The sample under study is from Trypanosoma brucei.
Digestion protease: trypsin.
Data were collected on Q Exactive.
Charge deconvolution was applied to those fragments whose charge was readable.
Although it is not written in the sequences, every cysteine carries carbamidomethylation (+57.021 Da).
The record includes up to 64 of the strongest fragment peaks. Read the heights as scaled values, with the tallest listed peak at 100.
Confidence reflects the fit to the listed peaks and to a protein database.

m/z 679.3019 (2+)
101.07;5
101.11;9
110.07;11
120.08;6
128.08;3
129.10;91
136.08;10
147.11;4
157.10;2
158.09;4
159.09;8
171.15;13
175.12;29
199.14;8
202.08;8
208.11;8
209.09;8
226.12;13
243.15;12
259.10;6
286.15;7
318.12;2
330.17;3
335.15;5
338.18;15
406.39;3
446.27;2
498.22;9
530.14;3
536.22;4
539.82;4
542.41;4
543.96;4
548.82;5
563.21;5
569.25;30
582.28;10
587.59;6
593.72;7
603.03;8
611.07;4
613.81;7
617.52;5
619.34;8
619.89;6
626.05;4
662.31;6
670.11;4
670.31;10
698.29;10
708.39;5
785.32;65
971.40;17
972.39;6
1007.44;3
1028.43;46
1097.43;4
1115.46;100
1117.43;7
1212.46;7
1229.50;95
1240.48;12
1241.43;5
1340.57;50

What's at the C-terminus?
R, that is, arginine.

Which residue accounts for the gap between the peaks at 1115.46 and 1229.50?
Observed 114.04, residue mass 114.04, matched to asparagine (N).

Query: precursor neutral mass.
It comes to 1356.589 Da, via (m/z − 1.00728) × 2.

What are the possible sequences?
1. KNSGWSEAYCR [99%]

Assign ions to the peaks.
1115.46 (y9); 1229.50 (y10); 785.32 (y6); 1028.43 (y8); 569.25 (y4); 175.12 (y1); 971.40 (y7); 226.12 (b2-NH3); 243.15 (b2); 136.08 (imm. Y); 698.29 (y5); 670.31 (precursor-H2O^2+); 101.11 (a1); 498.22 (y3); 202.08 (internal NS); 159.09 (imm. W); 1212.46 (y10-NH3); 259.10 (internal NSG); 335.15 (y2); 158.09 (y1-NH3); 1097.43 (y9-H2O); 330.17 (b3); 318.12 (y2-NH3)

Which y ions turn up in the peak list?
y1, y2, y3, y4, y5, y6, y7, y8, y9 and y10.

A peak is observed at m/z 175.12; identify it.
For m/z 175.12, the assignment is y1: the last residue (R), charge 1+.